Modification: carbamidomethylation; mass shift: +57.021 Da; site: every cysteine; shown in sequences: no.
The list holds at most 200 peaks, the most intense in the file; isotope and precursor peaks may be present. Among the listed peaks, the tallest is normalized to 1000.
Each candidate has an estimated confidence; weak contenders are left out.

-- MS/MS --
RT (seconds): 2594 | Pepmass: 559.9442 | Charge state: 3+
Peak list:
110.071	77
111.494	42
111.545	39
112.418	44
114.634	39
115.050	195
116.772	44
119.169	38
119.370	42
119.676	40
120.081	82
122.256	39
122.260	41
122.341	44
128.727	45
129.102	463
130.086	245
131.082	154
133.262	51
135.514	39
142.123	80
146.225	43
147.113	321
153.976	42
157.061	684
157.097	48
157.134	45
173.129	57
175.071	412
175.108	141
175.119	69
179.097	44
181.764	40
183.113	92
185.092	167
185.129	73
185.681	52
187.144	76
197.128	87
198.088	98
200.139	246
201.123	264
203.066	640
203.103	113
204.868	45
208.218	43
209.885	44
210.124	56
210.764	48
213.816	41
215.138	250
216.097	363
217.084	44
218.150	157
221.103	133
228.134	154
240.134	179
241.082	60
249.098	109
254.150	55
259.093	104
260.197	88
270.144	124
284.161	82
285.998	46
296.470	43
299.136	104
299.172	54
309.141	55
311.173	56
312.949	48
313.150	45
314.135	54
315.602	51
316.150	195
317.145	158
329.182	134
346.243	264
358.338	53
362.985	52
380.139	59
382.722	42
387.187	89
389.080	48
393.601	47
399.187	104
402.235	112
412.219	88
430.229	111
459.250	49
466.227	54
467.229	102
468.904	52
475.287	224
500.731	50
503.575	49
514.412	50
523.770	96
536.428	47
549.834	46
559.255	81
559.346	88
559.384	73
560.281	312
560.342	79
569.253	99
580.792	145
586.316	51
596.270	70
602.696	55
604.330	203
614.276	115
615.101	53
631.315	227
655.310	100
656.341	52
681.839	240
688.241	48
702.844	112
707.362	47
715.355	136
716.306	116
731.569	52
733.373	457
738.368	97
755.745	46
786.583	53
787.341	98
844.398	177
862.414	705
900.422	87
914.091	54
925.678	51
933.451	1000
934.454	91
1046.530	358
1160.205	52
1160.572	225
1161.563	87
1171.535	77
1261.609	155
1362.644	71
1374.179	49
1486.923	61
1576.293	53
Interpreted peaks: 129.102 y1-H2O, 130.086 y1-NH3, 147.113 y1, 157.134 int LA-CO, 175.071 a2, 175.108 int TT-CO, 185.092 int TT-H2O, 185.129 int LA, 187.144 int LT-CO, 197.128 int LT-H2O, 198.088 int TN-H2O, 200.139 y2-H2O, 201.123 y2-NH3, 203.066 b2, 203.103 int TT, 215.138 int LT, 216.097 int TN, 218.150 y2, 228.134 int NL, 241.082 int EE-H2O, 259.093 int EE, 299.136 int TTN-H2O, 299.172 int NLA, 311.173 int TNL-H2O, 316.150 b3, 317.145 int TTN, 329.182 int TNL, 346.243 y3, 387.187 int EEK, 399.187 b4-H2O, 430.229 int LTTN, 467.229 y8^2, 475.287 y4, 523.770 y9^2, 580.792 y10^2, 586.316 y5-H2O, 604.330 y5, 614.276 b6-H2O, 631.315 y11^2, 681.839 y12^2, 715.355 y6-H2O, 733.373 y6, 844.398 y7-H2O, 862.414 y7, 933.451 y8, 934.454 y8 M+1, 1046.530 y9, 1160.572 y10
Peptide matches:
* SDLTTNLAEEEEKAK - 0.99
PTMs: none; Chemical formula: C69H116N18O30; Monoisotopic mass: 1676.8105 Da; Mass error: +0.2 ppm; Backbone bonds with an ion: 13 of 14; Protein match: Myosin-11 (MYH11, P35749); Position in protein: 1009-1023; Protein's organism: Homo sapiens; Order not shown by the fragments: S1-D2

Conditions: Taxon: Homo sapiens. Fragmentation technique: HCD.